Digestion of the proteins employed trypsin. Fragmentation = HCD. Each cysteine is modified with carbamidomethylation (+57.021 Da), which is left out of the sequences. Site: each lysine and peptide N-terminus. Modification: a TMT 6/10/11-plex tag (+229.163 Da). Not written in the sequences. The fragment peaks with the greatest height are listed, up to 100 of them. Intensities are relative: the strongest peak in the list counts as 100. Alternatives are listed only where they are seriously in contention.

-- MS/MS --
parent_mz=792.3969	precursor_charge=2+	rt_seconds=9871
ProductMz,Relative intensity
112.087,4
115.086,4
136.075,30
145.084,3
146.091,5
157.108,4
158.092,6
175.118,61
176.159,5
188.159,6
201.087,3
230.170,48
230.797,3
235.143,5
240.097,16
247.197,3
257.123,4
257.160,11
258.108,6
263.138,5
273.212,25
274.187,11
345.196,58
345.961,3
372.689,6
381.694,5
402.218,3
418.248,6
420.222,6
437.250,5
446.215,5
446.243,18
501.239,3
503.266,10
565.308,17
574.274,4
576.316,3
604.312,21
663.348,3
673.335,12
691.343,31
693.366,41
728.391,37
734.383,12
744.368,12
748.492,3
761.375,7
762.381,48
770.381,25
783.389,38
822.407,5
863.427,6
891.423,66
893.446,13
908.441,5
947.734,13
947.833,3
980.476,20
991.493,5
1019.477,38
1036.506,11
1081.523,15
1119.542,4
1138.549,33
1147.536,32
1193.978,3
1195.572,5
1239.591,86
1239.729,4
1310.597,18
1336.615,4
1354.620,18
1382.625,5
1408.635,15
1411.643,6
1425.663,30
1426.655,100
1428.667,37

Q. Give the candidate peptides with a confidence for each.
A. DTGTSAEQQYVR - 99%

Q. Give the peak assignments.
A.
- 175.12: y1+
- 274.19: y2+
- 437.25: y3+
- 565.31: y4+
- 693.37: y5+
- 822.41: y6+
- 893.45: y7+
- 980.48: y8+
- 1081.52: y9+
- 1138.55: y10+
- 1239.59: y11+
- 345.20: b1+
- 446.24: b2+
- 503.27: b3+
- 604.31: b4+
- 691.34: b5+
- 762.38: b6+
- 891.42: b7+
- 1019.48: b8+
- 1147.54: b9+
- 1310.60: b10+
- 157.11: y1-H2O+
- 158.09: y1-NH3+
- 257.16: y2-NH3+
- 420.22: y3-NH3+
- 673.34: b5-H2O+
- 744.37: b6-H2O+
- 418.25: a2+
- 576.32: a4+
- 663.35: a5+
- 734.38: a6+
- 863.43: a7+
- 991.49: a8+
- 1119.54: a9+
- 783.39: p-H2O++
- 201.09: internal AE
- 235.14: internal YV-CO
- 240.10: internal EQ-H2O
- 257.12: internal QQ
- 258.11: internal EQ
- 263.14: internal YV
- 112.09: Imm-R-NH3
- 136.08: Imm-Y
- 230.17: intact tag

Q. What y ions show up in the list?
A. y1, y2, y3, y4, y5, y6, y7, y8, y9, y10 and y11.